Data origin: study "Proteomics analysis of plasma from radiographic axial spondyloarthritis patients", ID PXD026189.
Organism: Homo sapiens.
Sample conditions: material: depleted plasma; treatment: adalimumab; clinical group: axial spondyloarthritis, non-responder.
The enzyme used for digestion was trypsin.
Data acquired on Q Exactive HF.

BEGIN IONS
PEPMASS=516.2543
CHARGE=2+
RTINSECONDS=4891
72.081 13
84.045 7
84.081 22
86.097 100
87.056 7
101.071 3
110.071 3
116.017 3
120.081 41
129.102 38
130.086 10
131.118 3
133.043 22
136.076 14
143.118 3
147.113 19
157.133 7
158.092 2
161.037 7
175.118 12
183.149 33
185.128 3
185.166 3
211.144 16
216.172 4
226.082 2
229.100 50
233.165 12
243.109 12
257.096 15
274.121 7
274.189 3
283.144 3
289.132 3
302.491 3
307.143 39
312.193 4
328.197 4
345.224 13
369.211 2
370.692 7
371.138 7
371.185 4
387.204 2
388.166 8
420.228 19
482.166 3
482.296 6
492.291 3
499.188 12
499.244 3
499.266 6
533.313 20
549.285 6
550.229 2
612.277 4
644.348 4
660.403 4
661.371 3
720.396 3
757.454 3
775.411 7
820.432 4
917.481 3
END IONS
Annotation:
86.097 → imm(L/I)
229.100 → a2
307.143 → y2
129.102 → y1-H2O
84.081 → imm(K-NH3)
133.043 → imm(C(cam))
533.313 → y4
147.113 → y1
420.228 → y3
257.096 → b2
243.109 → internal NQ
130.086 → y1-NH3
274.121 → internal LC[Carbamidomethyl]
87.056 → imm(N)
371.138 → b3
775.411 → y6
84.045 → imm(Q-NH3)
612.277 → b5
644.348 → y5-NH3
116.017 → a1
661.371 → y5
289.132 → y2-H2O
482.166 → b4-NH3
101.071 → imm(Q)
387.204 → internal LLC[Carbamidomethyl]
ID: C[Pyro-carbamidomethyl]INQLLC[Carbamidomethyl]K
Assignment confidence: 0.75
Other possibilities: none in contention
Precursor neutral mass: 1030.494 Da